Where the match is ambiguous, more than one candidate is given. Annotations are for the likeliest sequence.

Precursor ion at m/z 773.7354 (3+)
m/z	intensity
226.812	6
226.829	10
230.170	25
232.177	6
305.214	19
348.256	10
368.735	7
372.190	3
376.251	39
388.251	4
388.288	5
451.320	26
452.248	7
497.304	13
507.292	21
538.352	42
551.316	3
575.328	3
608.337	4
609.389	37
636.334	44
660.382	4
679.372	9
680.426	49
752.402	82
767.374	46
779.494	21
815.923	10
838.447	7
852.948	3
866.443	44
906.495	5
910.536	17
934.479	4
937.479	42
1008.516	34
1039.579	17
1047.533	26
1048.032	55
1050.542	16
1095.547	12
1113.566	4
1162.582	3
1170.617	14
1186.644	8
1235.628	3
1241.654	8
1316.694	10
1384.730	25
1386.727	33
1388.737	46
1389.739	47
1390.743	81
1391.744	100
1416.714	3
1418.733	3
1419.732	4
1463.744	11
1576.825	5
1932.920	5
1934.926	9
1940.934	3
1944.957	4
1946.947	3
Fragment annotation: y3²⁺ +K[TMTpro]ER at 368.735 | y6 +TSD at 1039.579 | y7 +F at 1186.644 | y9 +NY at 1463.744 | y10 +I at 1576.825 | y11²⁺ +Q at 852.948 | y12²⁺ +Y at 934.479 | b1 +[TMTpro]-M[Oxidation] at 452.248 | b11²⁺ at 1008.516 | b2-CH4SO at 551.316 | b3-CH4SO at 679.372 | b4-H2O at 838.447 | b5-CH4SO at 906.495 | precursor-CH4SO³⁺ at 752.402 | cleaved tag at 305.214
Proposed peptide: [TMTpro]-M[Oxidation]YQINYFTSDK[TMTpro]ER
How sure: fairly confident, 90%
Elemental formula: C91[13C]14H161N21[15N]4O31S
Calculated monoisotopic mass: 2318.1862 Da
Error: -0.8 ppm
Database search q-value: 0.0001
From protein: Prepilin-type N-terminal cleavage/methylation domain-containing protein (Bd2725, Q6MJP5)
Location: 67-79
Species: Bdellovibrio bacteriovorus
Precursor neutral mass: 2318.184 Da
Order taken from the database: N5-Y6, T8-D10, E12-R13
Apparently also in the isolation window: [TMTpro]-AMEMVAASK[TMTpro] [z=2] - y1 at 451.320 | b2 at 507.292 | y2 at 538.352 | y3 at 609.389 | b3 at 636.334 | y4 at 680.426 | b4 at 767.374 | y5 at 779.494 | b5 at 866.443 | y6 at 910.536 | b6 at 937.479 | b8 at 1095.547 | y8 at 1170.617

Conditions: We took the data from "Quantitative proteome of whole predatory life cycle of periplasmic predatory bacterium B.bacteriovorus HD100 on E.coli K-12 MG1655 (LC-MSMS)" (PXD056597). The analysed material came from Bdellovibrio bacteriovorus HD100. Recorded for this sample: strain: HD100 and K-12 MG1655; material: cell pellet; genotype: wild type; medium: Ca/HEPES buffer. Proteins were cut into peptides with trypsin. Acquired on Orbitrap Fusion Lumos.